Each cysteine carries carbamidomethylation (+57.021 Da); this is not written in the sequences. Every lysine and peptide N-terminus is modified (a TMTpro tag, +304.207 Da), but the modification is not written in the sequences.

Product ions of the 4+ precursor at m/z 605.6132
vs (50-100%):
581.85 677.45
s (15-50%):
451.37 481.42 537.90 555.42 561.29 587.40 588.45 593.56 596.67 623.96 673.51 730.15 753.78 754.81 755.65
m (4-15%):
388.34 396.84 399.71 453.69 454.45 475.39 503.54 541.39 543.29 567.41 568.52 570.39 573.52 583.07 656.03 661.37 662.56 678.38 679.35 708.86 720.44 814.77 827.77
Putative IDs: {"VQEHYLVHKPEK": "confident"}
Modified residues: only the fixed ones | Elemental formula: C93[13C]21H182N22[15N]6O28 | Precursor error: +1.3 ppm | Intensity explained: 50% | Cleavages seen: 8 of 11 | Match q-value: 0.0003 | Measured neutral mass: 2418.424 Da | Order taken from the database: V1-E3, P10-E11
Peak annotations: b4++ 399.71; y1 451.37; b6++ 537.90; y4++ 555.42; b9+++ 581.85; b7++ or y9+++ 587.40; y5++ 623.96; b8++ 656.03; b3 661.37; y6++ 673.51; y3 677.45; y3 M+1 678.38; y7++ 730.15

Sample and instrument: Source organism: Rattus norvegicus. Study of how the GLP-1 receptor agonist liraglutide changes the proteome and phosphoproteome of the rat neurointermediate lobe of the pituitary. Male and female rats received liraglutide or saline vehicle, either once (4 h) or daily for 14 days. Samples were TMT-labelled, pooled and fractionated. Sample details: material: neurointermediate lobe of pituitary; strain: Sprague Dawley; fraction: 12. Protein cleavage by trypsin. The fragmentation method was CID, and the measurements were made on Orbitrap Fusion Lumos. Fragment masses are of low resolution, good to about 0.5 m/z.